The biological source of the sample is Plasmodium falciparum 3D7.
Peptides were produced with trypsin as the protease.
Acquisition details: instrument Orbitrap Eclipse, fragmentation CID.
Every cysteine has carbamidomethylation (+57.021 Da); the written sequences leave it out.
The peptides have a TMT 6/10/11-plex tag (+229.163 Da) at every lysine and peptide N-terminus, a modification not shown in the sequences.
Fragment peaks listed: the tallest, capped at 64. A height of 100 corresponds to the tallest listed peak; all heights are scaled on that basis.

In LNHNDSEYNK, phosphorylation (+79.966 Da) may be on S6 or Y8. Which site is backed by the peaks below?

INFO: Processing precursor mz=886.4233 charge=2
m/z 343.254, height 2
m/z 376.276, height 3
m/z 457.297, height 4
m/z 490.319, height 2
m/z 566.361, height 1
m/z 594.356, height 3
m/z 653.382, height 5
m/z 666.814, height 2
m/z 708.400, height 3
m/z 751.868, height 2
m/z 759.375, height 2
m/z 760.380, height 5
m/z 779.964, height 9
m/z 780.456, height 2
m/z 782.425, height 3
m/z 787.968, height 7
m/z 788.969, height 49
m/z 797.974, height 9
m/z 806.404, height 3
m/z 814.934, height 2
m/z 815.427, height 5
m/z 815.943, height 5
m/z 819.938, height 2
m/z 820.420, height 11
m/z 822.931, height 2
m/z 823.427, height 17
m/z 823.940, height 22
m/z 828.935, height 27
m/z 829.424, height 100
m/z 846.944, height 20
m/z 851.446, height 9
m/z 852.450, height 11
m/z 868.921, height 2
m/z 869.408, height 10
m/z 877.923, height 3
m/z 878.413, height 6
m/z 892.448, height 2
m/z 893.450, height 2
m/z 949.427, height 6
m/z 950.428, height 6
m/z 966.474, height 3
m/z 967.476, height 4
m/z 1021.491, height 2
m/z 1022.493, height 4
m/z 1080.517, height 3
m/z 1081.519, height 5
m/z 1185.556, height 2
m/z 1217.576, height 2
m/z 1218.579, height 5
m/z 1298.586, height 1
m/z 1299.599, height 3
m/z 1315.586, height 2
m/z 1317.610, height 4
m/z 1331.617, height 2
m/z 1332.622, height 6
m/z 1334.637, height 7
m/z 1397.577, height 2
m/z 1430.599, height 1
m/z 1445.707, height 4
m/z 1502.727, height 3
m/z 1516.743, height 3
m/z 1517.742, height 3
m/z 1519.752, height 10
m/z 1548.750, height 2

y3 at 653.382 and y4 at 782.425 can be explained by S6 but not by Y8. Site: S6. Peptide: LNHNDS(+79.97)EYNK.

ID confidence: 99%
Matched peaks:
- b5, 823.43
- y5-H3PO4, 851.45
- y5+i, 950.43
- y5, 949.43
- y3, 653.38
- b2, 457.30
- y4, 782.43
- b3, 594.36
- b5-NH3, 806.40
- y7-H3PO4, 1080.52
- y6-H3PO4, 966.47
- y1, 376.28
- b4, 708.40
- b1, 343.25
- b6-H3PO4+i, 893.45
- b6-H3PO4, 892.45
- b7-H3PO4, 1021.49
- y2, 490.32
- y8-H3PO4, 1217.58
- y9-H3PO4, 1331.62
- a3, 566.36
- b9-H3PO4, 1298.59